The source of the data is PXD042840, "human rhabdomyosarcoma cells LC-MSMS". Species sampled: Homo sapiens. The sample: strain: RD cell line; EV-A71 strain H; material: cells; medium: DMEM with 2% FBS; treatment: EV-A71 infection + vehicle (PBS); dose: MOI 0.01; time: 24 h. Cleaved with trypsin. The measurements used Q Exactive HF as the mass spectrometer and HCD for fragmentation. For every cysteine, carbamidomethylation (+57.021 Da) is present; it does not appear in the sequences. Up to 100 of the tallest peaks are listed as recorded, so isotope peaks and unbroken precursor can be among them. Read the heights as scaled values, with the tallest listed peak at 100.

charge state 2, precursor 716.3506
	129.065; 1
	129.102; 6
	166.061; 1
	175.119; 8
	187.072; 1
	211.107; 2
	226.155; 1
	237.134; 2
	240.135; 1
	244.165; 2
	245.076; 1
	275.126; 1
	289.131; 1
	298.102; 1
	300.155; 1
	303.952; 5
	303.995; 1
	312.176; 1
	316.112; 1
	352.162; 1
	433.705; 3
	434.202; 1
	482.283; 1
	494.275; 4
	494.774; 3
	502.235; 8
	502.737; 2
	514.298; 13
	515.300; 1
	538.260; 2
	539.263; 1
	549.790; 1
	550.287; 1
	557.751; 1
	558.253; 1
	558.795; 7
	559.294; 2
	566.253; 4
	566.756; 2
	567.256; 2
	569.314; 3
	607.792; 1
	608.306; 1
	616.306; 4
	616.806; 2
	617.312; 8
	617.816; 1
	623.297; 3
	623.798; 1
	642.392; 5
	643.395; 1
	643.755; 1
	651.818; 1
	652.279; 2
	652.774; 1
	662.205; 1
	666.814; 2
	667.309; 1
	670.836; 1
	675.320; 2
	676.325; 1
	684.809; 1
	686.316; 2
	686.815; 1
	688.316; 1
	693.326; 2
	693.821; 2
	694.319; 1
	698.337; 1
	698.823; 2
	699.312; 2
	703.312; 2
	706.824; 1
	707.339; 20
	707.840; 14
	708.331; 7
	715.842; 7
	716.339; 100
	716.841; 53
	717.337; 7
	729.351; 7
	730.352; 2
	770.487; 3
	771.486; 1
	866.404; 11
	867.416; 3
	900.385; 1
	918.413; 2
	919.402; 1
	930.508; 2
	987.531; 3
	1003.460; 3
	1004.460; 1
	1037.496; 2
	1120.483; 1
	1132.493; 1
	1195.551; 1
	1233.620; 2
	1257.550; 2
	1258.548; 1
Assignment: EADEGCKKPLER
Posterior probability: 0.99
Other candidates: -
Mods: only the fixed ones; Elemental formula: C58H98N18O22S; Calculated monoisotopic mass: 1430.6824 Da; Intensity explained: 25%; Bonds covered: 9 of 11; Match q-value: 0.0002; Protein match: Regulation of nuclear pre-mRNA domain-containing protein 1B (RPRD1B, Q9NQG5); Measured neutral mass: 1430.687 Da
Matched peaks: y1 (175.119), b3-H2O (298.102), b3 (316.112), y8++ (494.275), y8++ 13C (494.774), y4 (514.298), y4 13C (515.300), y9-H2O++ (549.790), y9-H2O++ 13C (550.287), y9++ (558.795), y9++ 13C (559.294), y10-NH3++ (607.792), y10++ (616.306), y10++ 13C (616.806), y5 (642.392), y5 13C (643.395), y11++ (651.818), b6 (662.205), p-H2O++ (707.339), p-H2O++ 13C (707.840), y6 (770.487), y6 13C (771.486), b8-H2O (900.385), b8 (918.413), y7 (930.508), y8 (987.531)